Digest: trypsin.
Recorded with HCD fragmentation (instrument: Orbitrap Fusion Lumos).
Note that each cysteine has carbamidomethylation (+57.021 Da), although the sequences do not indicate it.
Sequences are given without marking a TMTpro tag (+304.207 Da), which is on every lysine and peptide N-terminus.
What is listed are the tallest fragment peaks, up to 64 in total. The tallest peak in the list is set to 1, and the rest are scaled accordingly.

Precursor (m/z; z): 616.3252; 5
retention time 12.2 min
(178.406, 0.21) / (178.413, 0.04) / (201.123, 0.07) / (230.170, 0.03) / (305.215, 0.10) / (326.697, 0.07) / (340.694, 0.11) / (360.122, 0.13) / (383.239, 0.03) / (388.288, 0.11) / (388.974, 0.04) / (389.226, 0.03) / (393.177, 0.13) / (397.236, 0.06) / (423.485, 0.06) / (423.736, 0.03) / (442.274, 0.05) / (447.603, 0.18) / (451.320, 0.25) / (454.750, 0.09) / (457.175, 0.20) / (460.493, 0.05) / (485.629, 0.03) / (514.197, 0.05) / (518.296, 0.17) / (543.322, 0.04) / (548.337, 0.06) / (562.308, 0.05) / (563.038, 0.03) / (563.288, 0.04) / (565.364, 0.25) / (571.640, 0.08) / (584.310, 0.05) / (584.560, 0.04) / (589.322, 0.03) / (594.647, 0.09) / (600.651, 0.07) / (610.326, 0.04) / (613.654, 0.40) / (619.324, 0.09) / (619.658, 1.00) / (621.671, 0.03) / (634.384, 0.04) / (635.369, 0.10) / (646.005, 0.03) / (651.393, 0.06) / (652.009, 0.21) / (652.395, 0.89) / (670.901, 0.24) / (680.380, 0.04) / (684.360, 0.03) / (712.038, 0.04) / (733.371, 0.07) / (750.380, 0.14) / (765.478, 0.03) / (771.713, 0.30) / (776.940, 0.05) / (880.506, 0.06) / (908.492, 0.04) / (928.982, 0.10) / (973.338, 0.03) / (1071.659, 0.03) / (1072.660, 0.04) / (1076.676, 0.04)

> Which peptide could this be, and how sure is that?
HTHIDKPDCSGPPM(+15.99)DISNK
Estimated probability: 0.99

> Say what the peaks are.
451.320 y1, 565.364 y2, 652.395 y3, 765.478 y4, 383.239 y4²⁺, 880.506 y5, 442.274 b1, 543.322 b2, 680.380 b3, 340.694 b3²⁺, 397.236 b4²⁺, 908.492 b5, 454.750 b5²⁺, 670.901 b6²⁺, 447.603 b6³⁺, 776.940 b8²⁺, 518.296 b8³⁺, 571.640 b9³⁺, 600.651 b10³⁺, 928.982 b11²⁺, 619.658 b11³⁺, 652.009 b12³⁺, 684.360 b13³⁺, 733.371 b14³⁺, 771.713 b15³⁺, 548.337 y2-NH3, 634.384 y3-H2O, 635.369 y3-NH3, 201.123 internal IS, 360.122 internal PM(+15.99)D, 457.175 internal PPM(+15.99)D, 305.215 intact tag

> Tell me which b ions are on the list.
b1, b2, b3, b4, b5, b6, b8, b9, b10, b11, b12, b13, b14 and b15.

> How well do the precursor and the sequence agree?
Referenced to the computed m/z of 616.3251, the error is +0.1 ppm.